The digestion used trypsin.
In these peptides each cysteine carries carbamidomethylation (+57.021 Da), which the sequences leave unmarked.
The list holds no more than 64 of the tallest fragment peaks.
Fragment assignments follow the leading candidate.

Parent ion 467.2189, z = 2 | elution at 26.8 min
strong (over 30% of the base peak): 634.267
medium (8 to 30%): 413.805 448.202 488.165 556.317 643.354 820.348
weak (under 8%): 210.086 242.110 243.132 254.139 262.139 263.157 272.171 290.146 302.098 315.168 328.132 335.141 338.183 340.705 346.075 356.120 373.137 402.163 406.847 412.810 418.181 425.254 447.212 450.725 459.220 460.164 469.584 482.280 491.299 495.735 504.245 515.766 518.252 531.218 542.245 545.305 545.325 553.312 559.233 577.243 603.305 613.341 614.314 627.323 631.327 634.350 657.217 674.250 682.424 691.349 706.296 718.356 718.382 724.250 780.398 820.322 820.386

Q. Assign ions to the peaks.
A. y6 (634.267); y7 (820.348); y4 (448.202); y7-NH3²⁺ (402.163); internal-GEDA (373.137); internal-GED (302.098); y2 (262.139); y5 (577.243); y5-H2O (559.233); a2 (272.171); y3-H2O (315.168)

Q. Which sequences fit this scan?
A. LWGEDADK (0.99)

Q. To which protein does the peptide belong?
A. Replication protein A 70 kDa DNA-binding subunit (RPA1, P27694), residues 360 to 367.

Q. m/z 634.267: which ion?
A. m/z 634.267, ion y6, the last 6 residues (GEDADK), charge 1+.

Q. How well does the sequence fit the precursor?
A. From the calculated m/z, 467.2193, an error of -0.8 ppm follows.

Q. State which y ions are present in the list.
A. y2, y4, y5, y6 and y7.